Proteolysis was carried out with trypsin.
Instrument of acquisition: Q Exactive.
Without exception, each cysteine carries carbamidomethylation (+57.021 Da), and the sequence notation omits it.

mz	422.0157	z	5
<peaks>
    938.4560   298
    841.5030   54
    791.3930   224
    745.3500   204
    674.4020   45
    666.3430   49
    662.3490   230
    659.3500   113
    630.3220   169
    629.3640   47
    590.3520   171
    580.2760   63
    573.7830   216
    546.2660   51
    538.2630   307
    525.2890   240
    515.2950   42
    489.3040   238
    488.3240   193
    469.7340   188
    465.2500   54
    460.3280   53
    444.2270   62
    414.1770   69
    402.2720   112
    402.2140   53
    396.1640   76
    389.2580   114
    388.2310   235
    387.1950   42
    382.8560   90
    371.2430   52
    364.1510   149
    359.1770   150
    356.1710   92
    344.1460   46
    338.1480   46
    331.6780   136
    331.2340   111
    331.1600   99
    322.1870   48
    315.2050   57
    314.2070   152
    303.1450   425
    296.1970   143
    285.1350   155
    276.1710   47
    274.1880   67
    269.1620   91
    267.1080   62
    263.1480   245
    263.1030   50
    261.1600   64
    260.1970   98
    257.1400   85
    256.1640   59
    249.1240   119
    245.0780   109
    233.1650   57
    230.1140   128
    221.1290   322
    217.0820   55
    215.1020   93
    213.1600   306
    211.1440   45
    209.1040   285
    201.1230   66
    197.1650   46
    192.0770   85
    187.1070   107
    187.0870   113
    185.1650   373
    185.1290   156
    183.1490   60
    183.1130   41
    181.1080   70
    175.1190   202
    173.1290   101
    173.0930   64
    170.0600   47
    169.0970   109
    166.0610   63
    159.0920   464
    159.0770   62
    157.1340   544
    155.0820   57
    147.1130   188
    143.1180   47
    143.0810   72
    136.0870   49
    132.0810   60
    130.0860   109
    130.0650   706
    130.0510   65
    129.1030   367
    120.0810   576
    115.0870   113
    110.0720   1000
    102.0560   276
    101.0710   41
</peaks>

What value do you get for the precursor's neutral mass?
2105.042 Da [(m/z − 1.00728) × 5].

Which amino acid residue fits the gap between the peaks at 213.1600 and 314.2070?
Between the peaks lies a gap of 101.0470, matching threonine (T), for which the residue mass is 101.0477.

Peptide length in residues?
A total of 18 residues.

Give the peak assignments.
102.0560 = imm(E) | 110.0720 = imm(H) | 120.0810 = imm(F) | 175.1190 = y(1) | 185.1650 = a(2) | 213.1600 = b(2) | 256.1640 = int. AAL | 263.1480 = y(4)^2 | 274.1880 = y(2) | 296.1970 = b(3)-H2O | 314.2070 = b(3) | 322.1870 = int. LAH | 331.6780 = y(5)^2 | 356.1710 = int. AHF | 359.1770 = y(8)^3 | 364.1510 = int. TFD | 382.8560 = y(9)^3 | 387.1950 = y(6)-H2O^2 | 388.2310 = y(3) | 396.1640 = int. HFE-H2O | 414.1770 = int. HFE | 444.2270 = y(11)^3 | 469.7340 = y(7)^2 | 525.2890 = y(4) | 538.2630 = y(8)^2 | 573.7830 = y(9)^2 | 630.3220 = y(10)^2 | 662.3490 = y(5) | 791.3930 = y(6) | 938.4560 = y(7)

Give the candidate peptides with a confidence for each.
LVTFDEAALAHFEHHNVR (almost certain)

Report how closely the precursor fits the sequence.
The deviation from the calculated m/z of 422.0161 is -1.0 ppm.

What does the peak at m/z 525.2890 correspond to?
The signal at m/z 525.2890 corresponds to y(4), namely the last 4 residues (HNVR), charge 1+.

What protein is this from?
methylisocitrate lyase (NCU02481, Q7SG83), residues 383 to 400.

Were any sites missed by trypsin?
Missed sites: 0.